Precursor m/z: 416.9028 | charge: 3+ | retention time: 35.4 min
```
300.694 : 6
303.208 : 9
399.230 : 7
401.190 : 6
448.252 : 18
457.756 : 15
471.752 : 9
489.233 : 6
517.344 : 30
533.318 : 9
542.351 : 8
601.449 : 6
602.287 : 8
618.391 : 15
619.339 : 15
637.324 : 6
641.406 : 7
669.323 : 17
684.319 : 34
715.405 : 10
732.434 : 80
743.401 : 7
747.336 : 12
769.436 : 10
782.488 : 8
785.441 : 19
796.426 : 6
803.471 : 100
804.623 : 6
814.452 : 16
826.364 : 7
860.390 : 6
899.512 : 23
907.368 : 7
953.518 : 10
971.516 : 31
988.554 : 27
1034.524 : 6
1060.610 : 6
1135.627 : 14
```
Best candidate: IFGQANTTLKR
ID confidence: 99%
Monoisotopic mass: 1247.6986 Da; Mass error: -9.6 ppm; Explained intensity: 51%; Backbone bonds with an ion: 6 of 10; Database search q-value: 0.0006; Protein: Long-chain-fatty-acid--CoA ligase 1 (ACSL1, P33121); Measured neutral mass: 1247.687 Da; Stretches of unproven order: G3-Q4, T8-R11
Peak labels: y4 517.344; y5 618.391; y6 732.434; y7 803.471; y9 988.554; y10 1135.627; y5-H2O 2+ 300.694; y6-NH3 715.405; y8-NH3 2+ 457.756; y9-NH3 971.516

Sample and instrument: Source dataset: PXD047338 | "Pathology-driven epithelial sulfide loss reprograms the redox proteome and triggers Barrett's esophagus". Taxon: Homo sapiens. Conditions of this sample: material: esophageal biopsy. Peptides were generated by digestion with trypsin. The experiment used timsTOF Pro 2 as its mass spectrometer.